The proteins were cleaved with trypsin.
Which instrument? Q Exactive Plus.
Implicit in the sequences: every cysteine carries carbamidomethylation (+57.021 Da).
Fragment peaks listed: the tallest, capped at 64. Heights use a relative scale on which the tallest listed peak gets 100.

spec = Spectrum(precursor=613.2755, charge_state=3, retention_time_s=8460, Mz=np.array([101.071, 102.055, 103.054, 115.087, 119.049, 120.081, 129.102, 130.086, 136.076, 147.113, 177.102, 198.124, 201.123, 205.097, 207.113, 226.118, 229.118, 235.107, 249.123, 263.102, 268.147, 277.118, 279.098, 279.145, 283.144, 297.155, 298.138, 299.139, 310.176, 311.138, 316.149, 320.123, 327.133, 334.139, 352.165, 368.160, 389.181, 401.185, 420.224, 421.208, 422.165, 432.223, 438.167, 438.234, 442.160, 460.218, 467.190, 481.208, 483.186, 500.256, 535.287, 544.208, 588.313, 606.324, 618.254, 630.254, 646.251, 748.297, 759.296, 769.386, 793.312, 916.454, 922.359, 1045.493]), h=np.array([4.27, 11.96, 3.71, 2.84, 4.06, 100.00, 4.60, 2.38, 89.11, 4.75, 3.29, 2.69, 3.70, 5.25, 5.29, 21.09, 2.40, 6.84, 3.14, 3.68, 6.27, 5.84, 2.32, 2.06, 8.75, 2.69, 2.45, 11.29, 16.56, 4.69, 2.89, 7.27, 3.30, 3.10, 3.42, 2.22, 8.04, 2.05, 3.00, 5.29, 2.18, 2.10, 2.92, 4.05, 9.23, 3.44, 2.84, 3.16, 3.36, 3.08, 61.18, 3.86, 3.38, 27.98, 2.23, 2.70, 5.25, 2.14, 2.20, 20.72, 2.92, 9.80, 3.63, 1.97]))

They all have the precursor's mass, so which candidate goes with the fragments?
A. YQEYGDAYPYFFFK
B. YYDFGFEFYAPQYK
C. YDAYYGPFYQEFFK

Option B, YYDFGFEFYAPQYK.

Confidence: very high
Ions assigned: 101.071 immonium Q, 102.055 immonium E, 120.081 immonium F, 129.102 y(1)-H2O, 130.086 y(1)-NH3, 136.076 immonium Y, 147.113 y(1), 177.102 internal-FG-CO, 198.124 internal-PQ-CO, 205.097 internal-FG, 207.113 internal-YA-CO, 226.118 internal-PQ, 235.107 internal-YA, 249.123 internal-FE-CO, 263.102 internal-DF, 268.147 y(4) 2+, 277.118 internal-FE, 279.098 internal-YD, 283.144 internal-FY-CO, 297.155 internal-APQ, 299.139 a(2), 310.176 y(2), 311.138 internal-FY, 320.123 internal-DFG, 327.133 b(2), 334.139 internal-GFE, 352.165 internal-FGF, 389.181 internal-PQY, 420.224 y(3)-H2O, 421.208 y(3)-NH3, 438.234 y(3), 442.160 b(3), 460.218 internal-YAPQ, 467.190 internal-DFGF, 481.208 internal-FGFE, 483.186 internal-YDFG, 535.287 y(4), 606.324 y(5), 618.254 a(5), 646.251 b(5), 769.386 y(6), 793.312 b(6), 916.454 y(7), 922.359 b(7), 1045.493 y(8)